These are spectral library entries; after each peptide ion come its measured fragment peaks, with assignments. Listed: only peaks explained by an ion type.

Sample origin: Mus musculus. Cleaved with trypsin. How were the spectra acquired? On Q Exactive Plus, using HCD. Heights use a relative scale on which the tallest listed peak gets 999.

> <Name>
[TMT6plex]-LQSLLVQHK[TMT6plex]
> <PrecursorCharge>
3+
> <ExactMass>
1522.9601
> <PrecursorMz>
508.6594
#mass/charge  rel. int.  ion
101.0710  163  Imm-Q
110.0712  453  Imm-H
173.1277  29  internal SL-CO
185.1645  47  internal LV-CO
201.1230  14  internal SL
213.1590  13  internal LV
216.0966  23  internal QS
228.1333  36  internal VQ
230.1693  818  cleaved tag
257.1698  397  y2²⁺
312.6841  243  y3-NH3²⁺
315.2579  94  a1
321.1991  32  y3²⁺
343.2528  269  b1
362.2198  13  y4-NH3²⁺
370.7334  53  y4²⁺
376.2740  999  y1
443.3165  37  a2
471.3110  295  b2
495.3214  29  y2-H2O
513.3327  756  y2
530.3479  90  a3
540.3326  195  b3-H2O
558.3427  783  b3
623.3799  110  y3-H2O
624.3633  318  y3-NH3
641.3896  198  y3
643.4316  224  a4
653.4158  130  b4-H2O
671.4258  940  b4
740.4594  99  y4
756.5138  57  a5
784.5093  676  b5
855.5775  14  a6
883.5764  146  b6
1011.6323  37  b7
//
P(correct): 0.99

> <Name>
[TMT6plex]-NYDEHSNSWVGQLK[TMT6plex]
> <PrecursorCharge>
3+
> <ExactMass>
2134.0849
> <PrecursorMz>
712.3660
#mass/charge  rel. int.  ion
102.0550  38  Imm-E
110.0712  999  Imm-H
136.0751  93  Imm-Y
159.0910  187  Imm-W
186.0866  44  internal GQ
202.0813  72  internal SN
225.0973  71  internal HS
230.1691  702  cleaved tag
246.1227  33  internal SW-CO
249.0966  104  internal EH-H2O
267.1073  220  internal EH
271.1028  57  internal SNS-H2O
274.1165  45  internal SW
289.1132  43  internal SNS
344.2112  103  b1
376.2739  792  y1
444.7040  372  b5²⁺
479.2145  137  b6-H2O²⁺
479.2786  29  a2
488.2200  262  b6²⁺
489.3573  478  y2
507.2745  49  b2
536.2355  181  b7-H2O²⁺
545.2411  215  b7²⁺
579.7513  340  b8-H2O²⁺
588.7568  324  b8²⁺
600.3897  54  y3-NH3
617.4160  111  y3
622.3003  667  b3
657.4095  79  y4-NH3
672.7891  29  b9-H2O²⁺
674.4363  961  y4
681.7969  31  b9²⁺
682.2974  31  b9²⁺ isotope
722.3248  31  b10-H2O²⁺
723.3474  118  a4
751.3416  560  b4
773.5038  336  y5
860.4035  31  a5
888.3991  115  b5
947.4384  31  a6
959.5811  69  y6
975.4388  49  b6
1089.4781  29  b7
1090.4764  39  b7 isotope
//
P(correct): 0.99

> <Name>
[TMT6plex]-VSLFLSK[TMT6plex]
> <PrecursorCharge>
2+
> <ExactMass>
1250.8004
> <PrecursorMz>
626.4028
#mass/charge  rel. int.  ion
120.0804  149  Imm-F
201.1222  20  internal SL
230.1689  999  cleaved tag
301.2420  216  a1
329.2365  241  b1
348.1919  18  internal SLF
376.2739  167  y1
398.2567  15  b2-H2O
416.2686  176  b2
463.3050  191  y2
501.3574  68  a3
511.3436  16  b3-H2O
529.3519  148  b3
576.3887  110  y3
617.4002  19  precursor-H2O²⁺
676.4172  158  b4
723.4541  111  y4
789.5034  73  b5
836.5391  43  y5
876.5345  23  b6
923.5680  131  y6
//
P(correct): 0.99

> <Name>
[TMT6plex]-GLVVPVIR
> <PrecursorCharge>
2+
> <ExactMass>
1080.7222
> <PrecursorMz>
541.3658
#mass/charge  rel. int.  ion
112.0867  57  Imm-R-NH3
157.1080  13  y1-H2O
158.0916  142  y1-NH3
169.1326  161  internal VP-CO
175.1181  999  y1
185.1635  18  internal LV-CO
197.1275  236  internal VP
213.1585  11  internal LV
230.1690  301  cleaved tag
259.1953  51  a1
271.1749  286  y2-NH3
287.1901  182  b1
288.2015  50  y2
296.1945  17  internal VVP
310.2108  85  internal PVI
370.2434  13  y3-NH3
372.2795  166  a2
400.2737  337  b2
467.2952  228  y4-NH3
471.3476  100  a3
484.3222  205  y4
499.3415  718  b3
566.3651  19  y5-NH3
570.4155  78  a4
583.3905  88  y5
598.4095  972  b4
682.4558  84  y6
695.4626  73  b5
766.5361  68  a6
794.5295  300  b6
907.6052  18  b7
//
P(correct): 0.99

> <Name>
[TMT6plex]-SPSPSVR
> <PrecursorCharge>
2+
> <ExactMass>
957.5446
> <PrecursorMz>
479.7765
#mass/charge  rel. int.  ion
112.0870  72  Imm-R-NH3
157.0967  61  internal PS-CO
157.1079  38  y1-H2O
158.0920  211  y1-NH3
167.0810  66  internal PS-H2O
175.1185  999  y1
185.0917  132  internal PS
230.1695  845  cleaved tag
257.1595  126  y2-NH3
266.1493  69  internal PSV-H2O
274.1865  52  y2
284.1591  32  internal PSV
289.2064  226  a1
317.2013  437  b1
344.1914  39  y3-NH3
369.1757  29  internal PSPS
441.2441  211  y4-NH3
458.2691  102  y4
468.2435  13  internal PSPSV
470.7730  143  precursor-H2O²⁺
473.2909  70  a3
483.2753  75  b3-H2O
501.2856  433  b3
528.2769  13  y5-NH3
545.3030  33  y5
624.3456  29  y6-H2O
625.3268  45  y6-NH3
642.3550  399  y6
657.3740  135  a5
667.3589  157  b5-H2O
685.3692  342  b5
756.4445  94  a6
784.4348  49  b6
//
P(correct): 0.95